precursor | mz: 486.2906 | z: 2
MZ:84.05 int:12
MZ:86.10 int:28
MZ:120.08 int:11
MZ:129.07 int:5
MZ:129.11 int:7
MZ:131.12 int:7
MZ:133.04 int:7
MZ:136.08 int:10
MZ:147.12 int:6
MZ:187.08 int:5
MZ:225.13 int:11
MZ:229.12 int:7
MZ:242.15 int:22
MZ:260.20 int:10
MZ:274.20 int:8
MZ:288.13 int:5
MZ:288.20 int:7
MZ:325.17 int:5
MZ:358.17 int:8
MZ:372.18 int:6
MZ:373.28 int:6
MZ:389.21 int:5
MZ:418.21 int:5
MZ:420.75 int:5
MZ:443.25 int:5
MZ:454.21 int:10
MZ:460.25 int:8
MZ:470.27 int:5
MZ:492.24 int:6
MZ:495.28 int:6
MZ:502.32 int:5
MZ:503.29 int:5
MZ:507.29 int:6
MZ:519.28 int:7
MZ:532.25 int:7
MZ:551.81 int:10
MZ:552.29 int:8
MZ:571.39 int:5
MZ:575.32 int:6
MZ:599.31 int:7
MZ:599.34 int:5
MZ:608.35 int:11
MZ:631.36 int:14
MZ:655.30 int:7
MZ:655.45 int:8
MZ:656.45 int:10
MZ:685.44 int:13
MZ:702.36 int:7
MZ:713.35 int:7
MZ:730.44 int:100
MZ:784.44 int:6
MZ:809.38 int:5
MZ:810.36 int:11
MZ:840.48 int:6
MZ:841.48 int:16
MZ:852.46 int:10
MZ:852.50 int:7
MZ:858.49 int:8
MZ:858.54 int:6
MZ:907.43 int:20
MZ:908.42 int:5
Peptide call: LQVEELLK 0.45; LQVEEILK 0.45
I/L variants: identical fragment masses.
Identified fragments (first sequence):
| m/z | ion |
|---|---|
| 84.05 | immonium E-H2O |
| 86.10 | immonium L/I |
| 147.12 | y1 |
| 225.13 | b2-NH3 |
| 229.12 | int. VE |
| 242.15 | b2 |
| 260.20 | y2 |
| 373.28 | y3 |
| 420.75 | y7-H2O^2 |
| 470.27 | b4 |
| 502.32 | y4 |
| 599.31 | b5 |
| 631.36 | y5 |
| 730.44 | y6 |
| 840.48 | y7-H2O |
| 841.48 | y7-NH3 |
| 858.49 | y7 |

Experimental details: Sample origin: Homo sapiens. Digested with trypsin. What were the spectra measured on? TripleTOF 5600.